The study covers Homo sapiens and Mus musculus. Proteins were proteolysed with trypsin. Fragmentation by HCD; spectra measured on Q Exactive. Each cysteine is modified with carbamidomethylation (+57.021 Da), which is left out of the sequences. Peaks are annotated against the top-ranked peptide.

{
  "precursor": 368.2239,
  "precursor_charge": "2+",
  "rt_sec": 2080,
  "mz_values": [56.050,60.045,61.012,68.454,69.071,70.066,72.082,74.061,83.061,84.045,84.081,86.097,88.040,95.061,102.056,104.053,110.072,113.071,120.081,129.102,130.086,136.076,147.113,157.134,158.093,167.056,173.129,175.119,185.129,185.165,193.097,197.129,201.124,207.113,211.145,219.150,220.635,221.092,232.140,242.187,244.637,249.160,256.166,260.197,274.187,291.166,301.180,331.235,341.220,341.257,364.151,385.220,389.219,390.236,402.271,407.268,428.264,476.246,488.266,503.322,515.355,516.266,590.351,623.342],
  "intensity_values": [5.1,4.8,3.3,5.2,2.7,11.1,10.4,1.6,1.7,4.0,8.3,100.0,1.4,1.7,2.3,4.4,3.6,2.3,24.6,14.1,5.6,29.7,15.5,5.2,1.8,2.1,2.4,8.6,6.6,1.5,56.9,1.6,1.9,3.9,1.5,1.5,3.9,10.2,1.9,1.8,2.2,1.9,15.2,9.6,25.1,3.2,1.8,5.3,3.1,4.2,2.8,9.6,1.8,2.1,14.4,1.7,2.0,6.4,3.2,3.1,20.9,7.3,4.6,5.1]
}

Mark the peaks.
{"147.11": "y1", "260.20": "y2", "331.24": "y3", "402.27": "y4", "515.36": "y5", "221.09": "b2", "476.25": "b5", "129.10": "y1-H2O", "130.09": "y1-NH3", "242.19": "y2-H2O", "193.10": "a2", "157.13": "LA-CO internal", "185.13": "LA internal", "256.17": "LAA internal", "84.08": "imm. K-NH3", "86.10": "imm. L/I", "136.08": "imm. Y"}

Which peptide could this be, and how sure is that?
GYLAAIK, probability 99%

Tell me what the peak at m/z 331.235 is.
That's y3 at m/z 331.235, in other words the last 3 residues (AIK), charge 1+.

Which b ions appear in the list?
b2 and b5.

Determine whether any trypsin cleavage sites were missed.
There are none.

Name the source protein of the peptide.
Amphiphysin (AMPH, P49418, Homo sapiens), residues 62 to 68 (shared; other genes: 2).